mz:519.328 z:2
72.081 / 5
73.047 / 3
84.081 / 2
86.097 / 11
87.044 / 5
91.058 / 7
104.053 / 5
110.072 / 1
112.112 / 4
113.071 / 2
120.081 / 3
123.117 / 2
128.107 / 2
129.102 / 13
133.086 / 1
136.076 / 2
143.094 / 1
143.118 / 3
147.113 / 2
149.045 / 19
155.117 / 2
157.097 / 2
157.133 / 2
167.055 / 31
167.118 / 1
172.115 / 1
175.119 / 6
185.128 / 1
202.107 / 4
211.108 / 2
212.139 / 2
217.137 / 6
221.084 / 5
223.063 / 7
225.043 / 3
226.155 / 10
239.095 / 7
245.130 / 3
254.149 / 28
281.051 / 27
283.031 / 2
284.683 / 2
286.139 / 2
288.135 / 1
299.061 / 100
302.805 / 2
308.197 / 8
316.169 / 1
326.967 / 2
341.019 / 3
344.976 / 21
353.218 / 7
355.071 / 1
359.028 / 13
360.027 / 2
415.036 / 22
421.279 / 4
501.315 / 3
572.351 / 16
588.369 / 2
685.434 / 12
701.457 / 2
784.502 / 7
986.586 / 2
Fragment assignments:
m/z 72.081: imm V
m/z 86.097: imm L/I
m/z 112.112: a1
m/z 175.119: y1
m/z 226.155: a2
m/z 254.149: b2
m/z 353.218: b3
m/z 501.315: y4
m/z 572.351: y5
m/z 685.434: y6
m/z 784.502: y7
Hits:
1. (+26)-LNVLANVIR (prob. 85%)
PTMs: an acetaldehyde adduct on the N-terminus
Theoretical neutral mass: 1036.6393 Da
Cleavages seen: 5 of 8
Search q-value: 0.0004
Residues the ladder does not order: L1-N2, N6-I8

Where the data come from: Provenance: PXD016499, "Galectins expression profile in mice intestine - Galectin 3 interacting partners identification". Sample from Mus musculus. Sample conditions: strain: C57BL/6; material: jejunum enterocytes. Enzymatic digestion was performed using trypsin. The peptide ions were fragmented by HCD.